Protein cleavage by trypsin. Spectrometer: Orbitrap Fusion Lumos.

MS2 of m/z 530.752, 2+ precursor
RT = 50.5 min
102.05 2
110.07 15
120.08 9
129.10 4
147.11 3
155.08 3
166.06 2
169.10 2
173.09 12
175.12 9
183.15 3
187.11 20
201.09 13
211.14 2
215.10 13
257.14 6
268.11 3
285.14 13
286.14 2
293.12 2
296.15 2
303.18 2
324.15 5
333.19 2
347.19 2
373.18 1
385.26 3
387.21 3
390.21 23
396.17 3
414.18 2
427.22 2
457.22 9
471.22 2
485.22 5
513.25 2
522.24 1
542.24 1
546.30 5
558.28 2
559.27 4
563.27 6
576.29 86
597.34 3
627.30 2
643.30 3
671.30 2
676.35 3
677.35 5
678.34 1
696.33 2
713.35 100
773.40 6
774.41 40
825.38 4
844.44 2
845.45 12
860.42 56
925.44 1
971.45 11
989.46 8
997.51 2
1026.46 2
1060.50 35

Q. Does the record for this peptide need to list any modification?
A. No modification to report.

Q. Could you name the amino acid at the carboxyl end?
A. Arginine, symbol R.

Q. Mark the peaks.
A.
- 175.12: y1
- 303.18: y2
- 390.21: y3
- 576.29: y4
- 713.35: y5
- 860.42: y6
- 989.46: y7
- 201.09: b2
- 485.22: b4
- 671.30: b5
- 373.18: y3-17
- 558.28: y4-18
- 559.27: y4-17
- 696.33: y5-17
- 971.45: y7-18
- 173.09: a2
- 457.22: a4
- 643.30: a5
- 522.24: parent-17^2
- 1060.50: parent
- 257.14: FH-28 internal
- 285.14: FH internal
- 296.15: HW-28 internal
- 324.15: HW internal
- 396.17: EFH-18 internal
- 414.18: EFH internal
- 471.22: FHW internal
- 110.07: imm H
- 120.08: imm F

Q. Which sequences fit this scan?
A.
* AEFHWSQR: almost certain
Further peaks fit a co-eluting peptide: DVAPLTDAEK (2+, m/z 529.77): y1 147.11, b2 215.10, y3 347.19, y5 563.27, y6 676.35, y7 773.40